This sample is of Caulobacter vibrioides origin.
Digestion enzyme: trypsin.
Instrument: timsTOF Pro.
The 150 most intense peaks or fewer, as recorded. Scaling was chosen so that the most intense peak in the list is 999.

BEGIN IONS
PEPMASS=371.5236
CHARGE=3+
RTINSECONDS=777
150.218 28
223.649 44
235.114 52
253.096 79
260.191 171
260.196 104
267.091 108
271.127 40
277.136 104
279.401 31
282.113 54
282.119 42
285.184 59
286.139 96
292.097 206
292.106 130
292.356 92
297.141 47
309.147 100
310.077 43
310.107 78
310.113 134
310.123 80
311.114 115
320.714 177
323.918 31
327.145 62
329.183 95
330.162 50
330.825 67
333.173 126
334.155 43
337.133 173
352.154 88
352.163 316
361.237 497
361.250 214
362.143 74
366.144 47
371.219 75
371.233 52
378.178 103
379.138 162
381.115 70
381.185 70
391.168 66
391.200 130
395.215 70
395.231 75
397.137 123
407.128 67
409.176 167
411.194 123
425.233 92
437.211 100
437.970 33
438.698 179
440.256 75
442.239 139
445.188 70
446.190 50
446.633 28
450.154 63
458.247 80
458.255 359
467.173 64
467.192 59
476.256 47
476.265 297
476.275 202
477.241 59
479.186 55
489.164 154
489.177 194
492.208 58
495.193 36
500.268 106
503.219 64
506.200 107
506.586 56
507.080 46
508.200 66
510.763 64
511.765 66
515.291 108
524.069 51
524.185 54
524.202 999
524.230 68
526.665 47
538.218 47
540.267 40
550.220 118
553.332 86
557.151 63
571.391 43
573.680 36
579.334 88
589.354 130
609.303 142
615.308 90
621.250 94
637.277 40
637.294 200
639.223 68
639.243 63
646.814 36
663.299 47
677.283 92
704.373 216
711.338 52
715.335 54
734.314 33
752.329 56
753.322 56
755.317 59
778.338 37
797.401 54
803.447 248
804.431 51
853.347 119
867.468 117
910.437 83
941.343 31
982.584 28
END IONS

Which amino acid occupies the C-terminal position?
K, lysine.

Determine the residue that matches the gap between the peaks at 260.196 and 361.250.
The observed gap, 101.054, agrees with the residue mass of threonine (T), 101.048.

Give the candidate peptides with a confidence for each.
GDHVDLDTLK
Estimated confidence: 99%

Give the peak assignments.
b5	524.202
y4-18	458.255
internal DHV	352.163
y7	803.447
y6	704.373
y3	361.250
y4	476.275
b6	637.294
b4	409.176
b3	310.113
b3-18	292.106
y5	589.354
b5-18	506.200
y2	260.196
a4	381.185
internal DLDT	445.188
b4-18	391.168
b7	752.329
internal LDT	330.162
a3	282.119
b7-18	734.314

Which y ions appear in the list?
y2, y3, y4, y5, y6 and y7.